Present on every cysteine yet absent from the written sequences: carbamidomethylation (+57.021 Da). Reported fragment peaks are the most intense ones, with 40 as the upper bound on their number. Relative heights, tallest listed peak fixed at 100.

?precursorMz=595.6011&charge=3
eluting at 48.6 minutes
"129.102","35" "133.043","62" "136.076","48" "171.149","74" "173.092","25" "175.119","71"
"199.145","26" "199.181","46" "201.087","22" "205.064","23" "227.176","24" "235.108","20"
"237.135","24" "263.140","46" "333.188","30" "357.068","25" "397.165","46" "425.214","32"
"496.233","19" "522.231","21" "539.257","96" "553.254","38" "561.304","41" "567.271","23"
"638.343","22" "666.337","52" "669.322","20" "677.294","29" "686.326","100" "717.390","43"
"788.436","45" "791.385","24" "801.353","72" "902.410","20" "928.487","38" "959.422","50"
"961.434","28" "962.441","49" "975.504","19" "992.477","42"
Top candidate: VCHVGLCGTDFNSYR
How sure: near certain
Molecular formula: C75H113N23O24S2
Calculated mass: 1783.7770 Da
Mass error: +2.5 ppm
Matched intensity: 48%
Bond coverage: 10 of 14
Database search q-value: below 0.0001
From protein: Alcohol dehydrogenase, zinc-binding domain protein (Pden_4931, A1BBU7)
Protein positions: 31-45
Protein's organism: Paracoccus denitrificans
Observed mass: 1783.781 Da
Annotated peaks: 175.119 [y1 +R] | 425.214 [y3 +SY] | 539.257 [y4 +N] | 686.326 [y5 +F] | 801.353 [y6 +D] | 959.422 [y8 +GT] | 397.165 [b3 +VCH] | 496.233 [b4 +V] | 553.254 [b5 +G] | 666.337 [b6 +L] | 522.231 [y4-NH3] | 638.343 [a6] | 237.135 [int HV] | 133.043 [immonium C(cam)] | 136.076 [immonium Y]

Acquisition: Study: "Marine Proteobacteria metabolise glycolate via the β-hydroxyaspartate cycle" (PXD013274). Sample: Paracoccus denitrificans PD1222. The study asks how marine Proteobacteria assimilate glyoxylate derived from glycolate, and proposes the β-hydroxyaspartate cycle. The proteome of Paracoccus denitrificans grown on glycolate was compared with growth on succinate, with four replicate cultures per carbon source. Cleavage enzyme: trypsin. Instrument for these spectra: Q Exactive.